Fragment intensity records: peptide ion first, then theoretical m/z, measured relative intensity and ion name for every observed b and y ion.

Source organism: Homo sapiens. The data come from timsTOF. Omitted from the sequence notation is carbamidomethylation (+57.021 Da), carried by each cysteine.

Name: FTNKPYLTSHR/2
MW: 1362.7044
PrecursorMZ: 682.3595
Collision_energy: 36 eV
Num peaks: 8
363.166 5 b3
491.261 32 b4
588.314 30 b5
613.342 9 y5
751.377 26 b6
776.405 30 y6
873.458 100 y7
1001.553 16 y8

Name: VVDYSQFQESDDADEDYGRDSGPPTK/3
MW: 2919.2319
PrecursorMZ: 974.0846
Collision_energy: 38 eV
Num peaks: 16
314.171 100 b3
477.234 66 b4
564.266 99 b5
586.320 39 y6
692.325 39 b6
839.393 54 b7
912.880 78 y17^2+
914.469 34 y9
977.401 70 y18^2+
1041.430 35 y19^2+
1096.495 34 b9
1114.964 52 y20^2+
1178.994 23 y21^2+
1222.510 99 y22^2+
1304.041 70 y23^2+
1361.555 34 y24^2+

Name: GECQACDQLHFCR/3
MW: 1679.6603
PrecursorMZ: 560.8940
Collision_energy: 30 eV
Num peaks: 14
310.142 46 y4^2+
335.150 58 y2
430.713 79 y6^2+
475.161 36 b4
482.218 63 y3
568.242 49 y8^2+
603.761 100 y9^2+
619.277 28 y4
667.790 35 y10^2+
732.361 70 y5
747.805 36 y11^2+
860.420 42 y6
975.447 22 y7
1206.514 34 y9

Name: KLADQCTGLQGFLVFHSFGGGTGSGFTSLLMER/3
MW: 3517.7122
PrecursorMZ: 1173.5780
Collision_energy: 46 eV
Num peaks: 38
313.223 26 b3
428.250 29 b4
435.202 27 y3
548.286 15 y4
556.309 17 b5
586.790 26 b11^2+
661.370 23 y5
716.340 14 b6
716.866 100 b13^2+
748.402 18 y6
817.387 18 b7
849.450 13 y7
908.464 61 b16^2+
920.936 23 y18^2+
951.980 9 b17^2+
987.493 10 b9
994.470 30 y19^2+
996.518 22 y8
1025.514 35 b18^2+
1053.540 11 y9
1054.025 31 b19^2+
1082.536 24 b20^2+
1111.047 31 b21^2+
1115.551 21 b10
1140.572 11 y10
1161.570 16 b22^2+
1172.573 10 b11
1174.081 17 y22^2+
1190.081 17 b23^2+
1197.593 3 y11
1202.591 24 y23^2+
1319.641 9 b12
1351.673 16 y26^2+
1355.662 14 y13
1469.705 22 y15
1546.242 9 y29^2+
1672.808 4 b32^2+
1678.862 12 b15

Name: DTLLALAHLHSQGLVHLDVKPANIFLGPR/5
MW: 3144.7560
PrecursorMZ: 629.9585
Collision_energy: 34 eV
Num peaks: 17
329.193 86 y3
442.277 57 y4
443.250 81 b4
444.259 76 y8^2+
589.346 84 y5
627.371 93 b6
702.430 30 y6
720.422 100 y13^2+
788.952 61 y14^2+
816.473 22 y7
887.510 33 y8
910.513 98 b17^2+
923.539 75 y17^2+
984.562 56 y9
987.568 49 y18^2+
1112.657 56 y10
1211.726 46 y11

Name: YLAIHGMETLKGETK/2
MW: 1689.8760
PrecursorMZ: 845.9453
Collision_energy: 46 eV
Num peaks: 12
348.192 10 b3
434.225 97 y4
461.276 89 b4
562.320 70 y5
598.335 100 b5
655.356 89 b6
905.494 28 y8
915.439 10 b8
1093.556 75 y10
1129.571 66 b10
1230.615 49 y11
1343.699 62 y12

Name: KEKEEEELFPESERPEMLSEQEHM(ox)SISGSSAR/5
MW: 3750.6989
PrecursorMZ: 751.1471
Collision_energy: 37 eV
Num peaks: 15
386.240 76 b3
477.242 63 y5
515.282 55 b4
524.746 63 y10^2+
564.274 51 y6
581.785 56 b9^2+
653.296 86 y12^2+
764.390 49 y8
773.368 38 b6
902.410 50 b7
911.425 9 y9
996.443 43 y18^2+
1015.494 100 b8
1048.484 50 y10
1162.563 26 b9